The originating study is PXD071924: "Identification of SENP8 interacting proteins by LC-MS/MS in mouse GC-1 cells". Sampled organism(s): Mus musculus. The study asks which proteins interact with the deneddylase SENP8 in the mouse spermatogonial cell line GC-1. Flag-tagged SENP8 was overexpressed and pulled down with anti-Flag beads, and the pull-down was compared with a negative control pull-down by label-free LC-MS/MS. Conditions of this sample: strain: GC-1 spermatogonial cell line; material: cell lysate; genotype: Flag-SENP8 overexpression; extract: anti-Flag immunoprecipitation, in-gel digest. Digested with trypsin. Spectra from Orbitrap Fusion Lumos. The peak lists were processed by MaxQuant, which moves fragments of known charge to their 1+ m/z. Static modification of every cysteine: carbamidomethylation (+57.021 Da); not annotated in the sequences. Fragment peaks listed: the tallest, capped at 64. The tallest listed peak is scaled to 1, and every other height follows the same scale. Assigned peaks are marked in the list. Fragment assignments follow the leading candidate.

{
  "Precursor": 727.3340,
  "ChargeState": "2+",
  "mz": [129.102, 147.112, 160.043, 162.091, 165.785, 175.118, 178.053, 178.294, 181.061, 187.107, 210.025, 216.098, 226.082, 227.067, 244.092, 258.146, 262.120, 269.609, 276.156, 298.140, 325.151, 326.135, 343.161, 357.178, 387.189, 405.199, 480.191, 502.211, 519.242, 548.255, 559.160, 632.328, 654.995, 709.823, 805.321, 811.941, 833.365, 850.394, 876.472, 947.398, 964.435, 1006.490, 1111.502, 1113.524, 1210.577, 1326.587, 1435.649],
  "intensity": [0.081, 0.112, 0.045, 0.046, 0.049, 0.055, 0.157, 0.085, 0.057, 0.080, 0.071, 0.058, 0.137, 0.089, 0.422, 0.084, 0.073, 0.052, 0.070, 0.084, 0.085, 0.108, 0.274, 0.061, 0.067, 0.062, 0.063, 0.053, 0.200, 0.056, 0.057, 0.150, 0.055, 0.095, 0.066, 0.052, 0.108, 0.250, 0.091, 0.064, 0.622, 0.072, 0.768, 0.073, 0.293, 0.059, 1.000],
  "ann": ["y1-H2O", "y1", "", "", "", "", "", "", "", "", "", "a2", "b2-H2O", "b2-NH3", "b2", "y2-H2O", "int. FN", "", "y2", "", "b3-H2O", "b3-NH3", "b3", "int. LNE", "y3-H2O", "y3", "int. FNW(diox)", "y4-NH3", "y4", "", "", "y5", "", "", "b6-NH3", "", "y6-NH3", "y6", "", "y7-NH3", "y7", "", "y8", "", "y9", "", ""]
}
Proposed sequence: QDVFNW(diox)LNEEK
Est. probability: 90%
Modifications: dioxidation on W6; Monoisotopic mass: 1452.6521 Da; Mass error: +0.9 ppm; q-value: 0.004; From protein: Serine/threonine-protein phosphatase 6 regulatory subunit 1 (Ppp6r1, Q7TSI3); Location: 180-190; Residues the ladder does not order: Q1-D2